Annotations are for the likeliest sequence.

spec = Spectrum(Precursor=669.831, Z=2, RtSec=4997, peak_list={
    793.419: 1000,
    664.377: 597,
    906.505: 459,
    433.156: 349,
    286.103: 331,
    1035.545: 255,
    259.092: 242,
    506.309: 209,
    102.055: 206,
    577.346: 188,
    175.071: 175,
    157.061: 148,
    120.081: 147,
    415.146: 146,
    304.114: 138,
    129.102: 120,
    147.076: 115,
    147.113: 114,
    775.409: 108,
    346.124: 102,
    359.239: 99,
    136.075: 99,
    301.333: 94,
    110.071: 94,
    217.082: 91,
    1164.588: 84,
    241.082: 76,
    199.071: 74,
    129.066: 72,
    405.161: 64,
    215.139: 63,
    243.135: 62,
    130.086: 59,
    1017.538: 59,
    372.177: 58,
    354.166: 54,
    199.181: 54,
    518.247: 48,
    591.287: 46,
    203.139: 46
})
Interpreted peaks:
102.055 → imm(E)
120.081 → imm(F)
147.076 → a2
157.061 → b2-H2O
175.071 → b2
199.071 → internal-SE-H2O
203.139 → y2
215.139 → internal-EI-CO
217.082 → internal-SE
241.082 → internal-EE-H2O
243.135 → internal-EI
259.092 → internal-EE
286.103 → b3-H2O
304.114 → b3
346.124 → internal-SEE
354.166 → internal-EEI-H2O
359.239 → y3
372.177 → internal-EEI
405.161 → a4
415.146 → b4-H2O
433.156 → b4
506.309 → y4
577.346 → y5
664.377 → y6
775.409 → y7-H2O
793.419 → y7
906.505 → y8
1017.538 → y9-H2O
1035.545 → y9
1164.588 → y10
Rank 1: SSEEIESAFRAL
Estimated probability: 99%
Could also be: n/a
Modifications: none; Calculated monoisotopic mass: 1337.6463 Da; Backbone bonds with an ion: 9 of 11; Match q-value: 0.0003; Species: Mus musculus; Precursor neutral mass: 1337.647 Da; Cleavage: one end was not made by the enzyme; Residues whose order the peaks leave open: A11-L12

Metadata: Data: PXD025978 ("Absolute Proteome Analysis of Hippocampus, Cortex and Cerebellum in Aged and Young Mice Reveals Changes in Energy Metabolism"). The analysed material came from Mus musculus. Sample conditions: strain: C57BL/10J; extract: SDS lysate, MED FASP LysC and trypsin digest. Enzyme: trypsin. Measured on Q Exactive HF (HCD).